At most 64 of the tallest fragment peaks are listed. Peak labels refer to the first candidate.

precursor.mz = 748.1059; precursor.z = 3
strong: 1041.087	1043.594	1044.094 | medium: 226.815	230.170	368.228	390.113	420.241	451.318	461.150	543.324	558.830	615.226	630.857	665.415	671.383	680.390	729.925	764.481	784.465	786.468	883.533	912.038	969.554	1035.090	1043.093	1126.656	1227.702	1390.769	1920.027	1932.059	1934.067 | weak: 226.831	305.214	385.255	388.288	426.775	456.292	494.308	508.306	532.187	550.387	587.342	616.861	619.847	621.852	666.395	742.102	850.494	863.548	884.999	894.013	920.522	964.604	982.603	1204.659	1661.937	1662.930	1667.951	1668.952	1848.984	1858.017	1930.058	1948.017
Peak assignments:
y3 +PLR: 385.255
y4 +A: 456.292
y5 +S: 543.324
y6 +Q: 671.383
y7 +L: 784.465
y8 +V: 883.533
y9 +V: 982.603
y11 +GS: 1126.656
y12 +T: 1227.702
y13 +Y: 1390.769
y14²⁺ +K[TMTpro]: 912.038
b1 +[TMTpro]-D: 420.241
b2²⁺ +K[TMTpro]: 426.775
b3²⁺ +Y: 508.306
b4²⁺ +T: 558.830
b5²⁺ +G: 587.342
b6²⁺ +S: 630.857
b7²⁺ +V: 680.390
b8²⁺ +V: 729.925
b9²⁺ +L: 786.468
b10²⁺ +Q: 850.494
b11²⁺ +S: 894.013
y3-NH3: 368.228
b6-H2O²⁺: 621.852
b11-H2O²⁺: 884.999
b12-H2O²⁺: 920.522
precursor-H2O³⁺: 742.102
whole tag: 305.214
ID: [TMTpro]-DK[TMTpro]YTGSVVLQSAPLR
Confidence in the match: 0.99
Also possible: none in contention
Error: -0.9 ppm | Matched intensity: 37% | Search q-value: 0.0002 | Protein match: D-alanyl-D-alanine carboxypeptidase (Bd0816, Q6MPN2) | Location: 215-229 | Species: Bdellovibrio bacteriovorus | Measured neutral mass: 2241.296 Da

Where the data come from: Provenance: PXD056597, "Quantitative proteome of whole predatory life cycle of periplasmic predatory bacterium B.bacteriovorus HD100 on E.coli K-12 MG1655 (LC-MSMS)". The sample was sourced from Bdellovibrio bacteriovorus HD100. Conditions of this sample: strain: HD100 and K-12 MG1655; material: cell pellet; genotype: wild type; medium: Ca/HEPES buffer. Proteins were cut into peptides with trypsin. Recorded on Orbitrap Fusion Lumos.